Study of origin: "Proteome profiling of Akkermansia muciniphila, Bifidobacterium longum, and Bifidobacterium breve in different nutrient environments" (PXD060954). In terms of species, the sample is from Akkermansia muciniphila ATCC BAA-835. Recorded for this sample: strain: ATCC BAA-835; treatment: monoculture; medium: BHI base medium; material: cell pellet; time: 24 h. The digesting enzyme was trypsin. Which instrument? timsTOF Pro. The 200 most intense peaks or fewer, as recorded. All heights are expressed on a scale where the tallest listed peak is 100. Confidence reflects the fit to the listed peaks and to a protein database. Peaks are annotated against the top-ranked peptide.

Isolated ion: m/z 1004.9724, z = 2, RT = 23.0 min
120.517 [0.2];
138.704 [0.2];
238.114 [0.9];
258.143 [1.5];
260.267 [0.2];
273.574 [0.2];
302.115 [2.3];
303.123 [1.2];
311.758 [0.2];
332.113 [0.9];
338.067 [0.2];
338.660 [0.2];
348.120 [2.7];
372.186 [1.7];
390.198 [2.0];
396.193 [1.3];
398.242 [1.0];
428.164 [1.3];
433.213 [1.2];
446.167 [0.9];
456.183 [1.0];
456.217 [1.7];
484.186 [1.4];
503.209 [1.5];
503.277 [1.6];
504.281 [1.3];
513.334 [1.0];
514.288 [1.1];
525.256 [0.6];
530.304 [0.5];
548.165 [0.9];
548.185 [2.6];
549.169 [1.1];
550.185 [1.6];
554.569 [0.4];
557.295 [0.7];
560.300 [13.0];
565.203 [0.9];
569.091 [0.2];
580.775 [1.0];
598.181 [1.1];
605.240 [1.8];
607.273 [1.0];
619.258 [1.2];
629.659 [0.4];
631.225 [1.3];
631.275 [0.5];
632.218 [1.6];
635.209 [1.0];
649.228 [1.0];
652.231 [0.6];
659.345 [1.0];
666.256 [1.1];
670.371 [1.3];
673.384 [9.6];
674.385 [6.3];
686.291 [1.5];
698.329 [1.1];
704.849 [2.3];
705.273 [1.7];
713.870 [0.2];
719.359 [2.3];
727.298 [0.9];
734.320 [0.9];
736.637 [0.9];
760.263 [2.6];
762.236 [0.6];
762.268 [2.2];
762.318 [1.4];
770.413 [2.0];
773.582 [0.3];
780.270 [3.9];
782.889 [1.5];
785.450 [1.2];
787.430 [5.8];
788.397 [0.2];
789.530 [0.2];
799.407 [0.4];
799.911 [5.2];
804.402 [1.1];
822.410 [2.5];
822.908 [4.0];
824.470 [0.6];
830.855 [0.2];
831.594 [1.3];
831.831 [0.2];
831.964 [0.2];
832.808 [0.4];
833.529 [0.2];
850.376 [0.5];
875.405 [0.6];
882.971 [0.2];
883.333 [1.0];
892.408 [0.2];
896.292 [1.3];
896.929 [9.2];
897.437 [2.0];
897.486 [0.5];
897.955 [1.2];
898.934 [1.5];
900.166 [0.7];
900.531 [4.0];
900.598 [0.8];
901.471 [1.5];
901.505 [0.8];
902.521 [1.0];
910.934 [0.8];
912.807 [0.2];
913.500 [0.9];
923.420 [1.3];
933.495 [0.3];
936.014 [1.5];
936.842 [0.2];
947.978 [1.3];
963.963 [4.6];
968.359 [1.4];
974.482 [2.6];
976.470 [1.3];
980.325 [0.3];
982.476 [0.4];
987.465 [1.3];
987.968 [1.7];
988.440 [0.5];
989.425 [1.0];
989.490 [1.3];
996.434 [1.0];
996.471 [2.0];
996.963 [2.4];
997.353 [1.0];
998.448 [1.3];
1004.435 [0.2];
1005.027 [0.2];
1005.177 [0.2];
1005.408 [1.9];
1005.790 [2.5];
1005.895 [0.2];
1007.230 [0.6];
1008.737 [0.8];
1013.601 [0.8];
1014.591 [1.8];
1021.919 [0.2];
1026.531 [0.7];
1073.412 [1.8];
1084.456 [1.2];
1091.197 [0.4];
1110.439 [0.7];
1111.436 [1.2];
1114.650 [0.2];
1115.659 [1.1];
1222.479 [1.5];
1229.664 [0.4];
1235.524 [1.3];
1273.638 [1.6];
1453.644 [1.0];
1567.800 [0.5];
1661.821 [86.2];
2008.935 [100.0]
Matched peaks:
390.198	y3
503.277	y4
560.300	y5
673.384	y6
787.430	y7
1013.601	y9
1114.650	y10
1229.664	y11
782.889	y14++
1661.821	y15
896.929	y16++
348.120	b3
649.228	b6
780.270	b7
258.143	y2-H2O
372.186	y3-H2O
770.413	y7-NH3
822.410	y15-H2O++
822.908	y15-NH3++
484.186	b5-H2O
631.225	b6-H2O
762.268	b7-H2O
996.471	precursor-NH3++
2008.935	precursor
302.115	PGM(+15.99) internal
548.185	PGM(+15.99)MD internal
674.385	y6 iso1
897.437	y16++ iso1
Top candidate: ESMPGM(+15.99)MDTILNLGLNEK (confidence 85%); else ESMPGMM(+15.99)DTILNLGLNEK (confidence 15%)
Too few site-determining ions to place the modification firmly.
Precursor error: -0.6 ppm
Explained intensity: 67%
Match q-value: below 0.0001
Source protein: Pyruvate, phosphate dikinase (Amuc_1974, B2UNS1)
Location: 113-130
Order not fixed by the main ion series: E1-S2, G5-M6, N16-K18